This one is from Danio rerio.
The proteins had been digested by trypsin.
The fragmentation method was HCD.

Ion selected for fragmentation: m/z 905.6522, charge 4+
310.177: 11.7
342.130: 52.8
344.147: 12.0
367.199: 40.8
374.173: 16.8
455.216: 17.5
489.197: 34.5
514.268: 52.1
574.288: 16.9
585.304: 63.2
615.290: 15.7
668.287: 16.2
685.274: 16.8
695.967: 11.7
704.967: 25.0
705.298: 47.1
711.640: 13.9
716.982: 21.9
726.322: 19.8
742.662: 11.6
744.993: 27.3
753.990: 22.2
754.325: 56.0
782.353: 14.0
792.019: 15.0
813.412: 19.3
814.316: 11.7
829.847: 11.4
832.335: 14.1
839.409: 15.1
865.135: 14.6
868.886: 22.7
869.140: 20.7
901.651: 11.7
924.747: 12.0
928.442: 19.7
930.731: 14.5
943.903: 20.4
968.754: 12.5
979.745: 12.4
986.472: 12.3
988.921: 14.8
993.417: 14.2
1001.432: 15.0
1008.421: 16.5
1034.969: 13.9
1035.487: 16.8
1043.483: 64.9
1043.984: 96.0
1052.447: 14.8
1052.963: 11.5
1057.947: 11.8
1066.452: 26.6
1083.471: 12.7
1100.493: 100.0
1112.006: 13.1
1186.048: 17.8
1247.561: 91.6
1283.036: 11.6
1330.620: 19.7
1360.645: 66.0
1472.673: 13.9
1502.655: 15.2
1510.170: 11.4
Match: FPEDIDDESTTFHPEFSHQLFGDDEVAFGYK (secure)
Bond coverage: 16 of 30
From protein: Histone acetyltransferase type B catalytic subunit (hat1, Q66HU5)
Protein positions: 29-59
Species: Danio rerio
Fragment matches: {"y2": 310.177, "internal PED": 342.130, "internal DID": 344.147, "y3": 367.199, "b3": 374.173, "internal PEDI": 455.216, "b4": 489.197, "y4": 514.268, "y5": 585.304, "internal PEDIDD": 685.274, "internal PEFSHQ": 726.322, "b19(3+)": 753.990, "b19(3+) 13C": 754.325, "y7": 813.412, "b7": 832.335, "y30(4+)": 868.886, "y30(4+) 13C": 869.140, "y8": 928.442, "b17-18(2+)": 988.921, "y18-17(2+)": 1034.969, "y9": 1043.483, "b18(2+)": 1066.452, "y10-17": 1083.471, "y10": 1100.493, "y19(2+)": 1112.006, "y11": 1247.561, "y12": 1360.645}